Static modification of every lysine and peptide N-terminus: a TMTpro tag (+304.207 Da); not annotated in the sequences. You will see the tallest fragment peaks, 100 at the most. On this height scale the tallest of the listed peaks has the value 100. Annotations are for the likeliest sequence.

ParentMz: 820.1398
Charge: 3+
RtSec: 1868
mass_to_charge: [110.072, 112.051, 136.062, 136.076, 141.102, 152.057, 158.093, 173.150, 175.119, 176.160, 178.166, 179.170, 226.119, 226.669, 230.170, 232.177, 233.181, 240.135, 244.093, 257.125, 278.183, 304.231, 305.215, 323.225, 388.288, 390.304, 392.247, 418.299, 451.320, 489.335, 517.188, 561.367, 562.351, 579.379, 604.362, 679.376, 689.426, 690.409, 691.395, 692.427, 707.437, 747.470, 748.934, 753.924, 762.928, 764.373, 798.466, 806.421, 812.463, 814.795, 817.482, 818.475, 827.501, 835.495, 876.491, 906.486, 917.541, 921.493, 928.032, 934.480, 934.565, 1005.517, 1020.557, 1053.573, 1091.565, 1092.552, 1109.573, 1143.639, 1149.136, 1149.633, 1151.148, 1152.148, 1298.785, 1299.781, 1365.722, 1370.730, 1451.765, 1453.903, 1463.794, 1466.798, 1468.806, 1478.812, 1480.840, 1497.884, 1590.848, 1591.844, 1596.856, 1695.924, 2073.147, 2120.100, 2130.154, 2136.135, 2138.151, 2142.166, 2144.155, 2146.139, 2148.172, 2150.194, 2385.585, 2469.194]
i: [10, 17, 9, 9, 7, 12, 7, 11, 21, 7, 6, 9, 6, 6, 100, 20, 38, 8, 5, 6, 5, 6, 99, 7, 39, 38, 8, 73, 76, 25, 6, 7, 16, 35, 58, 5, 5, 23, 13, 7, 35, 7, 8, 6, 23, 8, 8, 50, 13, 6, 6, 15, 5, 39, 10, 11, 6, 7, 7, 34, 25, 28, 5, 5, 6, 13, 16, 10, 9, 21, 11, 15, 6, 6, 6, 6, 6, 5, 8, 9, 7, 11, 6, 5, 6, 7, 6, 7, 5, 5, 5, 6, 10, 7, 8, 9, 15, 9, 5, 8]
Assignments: 244.093 internal-DQ | 257.125 internal-QQ | 305.215 intact tag | 390.304 a1 | 418.299 b1 | 451.320 y1 | 489.335 b2 | 561.367 y2-H2O | 562.351 y2-NH3 | 579.379 y2 | 604.362 b3 | 689.426 y3-H2O | 690.409 y3-NH3 | 691.395 b4 | 707.437 y3 | 747.470 internal-SKVQ | 753.924 b9-H2O++ | 762.928 b9++ | 806.421 b5 | 812.463 b10++ | 817.482 y4-H2O | 818.475 y4-NH3 | 835.495 y4 | 876.491 b11++ | 906.486 a6 | 917.541 y5-NH3 | 928.032 y11++ | 934.480 b6 | 934.565 y5 | 1005.517 b7 | 1092.552 b8 | 1453.903 y7
Suggested sequence: LADSDQASKVQQQK
Reliability: 99%
Elemental formula: C87[13C]21H183N23[15N]6O34; Cleavages seen: 13 of 13; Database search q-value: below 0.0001; Protein match: Nuclear mitotic apparatus protein 1 (NUMA1, Q14980); Protein positions: 1558-1571; Taxon: Homo sapiens; Order not fixed by the main ion series: none

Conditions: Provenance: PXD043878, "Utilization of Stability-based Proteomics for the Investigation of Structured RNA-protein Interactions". This sample is of Homo sapiens origin. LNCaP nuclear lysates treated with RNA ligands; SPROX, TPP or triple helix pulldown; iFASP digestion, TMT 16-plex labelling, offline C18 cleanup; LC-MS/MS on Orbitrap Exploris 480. Sample conditions: strain: LNCaP; material: nuclear lysate. Protease: trypsin. The measurements used Orbitrap Exploris 480 as the mass spectrometer and HCD for fragmentation.